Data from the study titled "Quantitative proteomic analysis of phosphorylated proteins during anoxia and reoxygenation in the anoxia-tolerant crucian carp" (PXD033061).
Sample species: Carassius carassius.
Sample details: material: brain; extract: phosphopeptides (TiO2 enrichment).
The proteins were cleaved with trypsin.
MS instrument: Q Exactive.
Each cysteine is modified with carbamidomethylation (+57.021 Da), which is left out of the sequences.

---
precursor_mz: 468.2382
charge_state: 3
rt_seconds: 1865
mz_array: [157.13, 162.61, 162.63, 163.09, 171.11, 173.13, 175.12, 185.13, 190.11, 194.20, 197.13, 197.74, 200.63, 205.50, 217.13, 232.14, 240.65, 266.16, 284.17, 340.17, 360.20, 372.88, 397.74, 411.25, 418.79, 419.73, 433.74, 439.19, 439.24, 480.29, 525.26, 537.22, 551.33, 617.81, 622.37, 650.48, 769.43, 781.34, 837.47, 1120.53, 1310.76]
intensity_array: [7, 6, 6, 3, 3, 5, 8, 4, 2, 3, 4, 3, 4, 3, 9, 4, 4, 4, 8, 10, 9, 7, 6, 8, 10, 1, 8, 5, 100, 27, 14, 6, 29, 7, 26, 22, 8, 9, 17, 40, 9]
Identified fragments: 439.24 is b4-98 | 551.33 is y5 | 480.29 is y4 | 622.37 is y6 | 340.17 is b3-98 | 781.34 is b6 | 284.17 is y2 | 433.74 is y8^2 | 769.43 is y7 | 537.22 is b4 | 240.65 is y4^2 | 266.16 is y2-18 | 197.13 is int VP | 232.14 is y4-17^2
Putative peptide: RNS[Phospho]VPFAAPVHK (0.99)
Modifications: phosphorylation on S3 | Formula: C60H96N19O18P | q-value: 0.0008 | Observed mass: 1401.693 Da | Order not fixed by the main ion series: R1-V4, P9-V10, H11-K12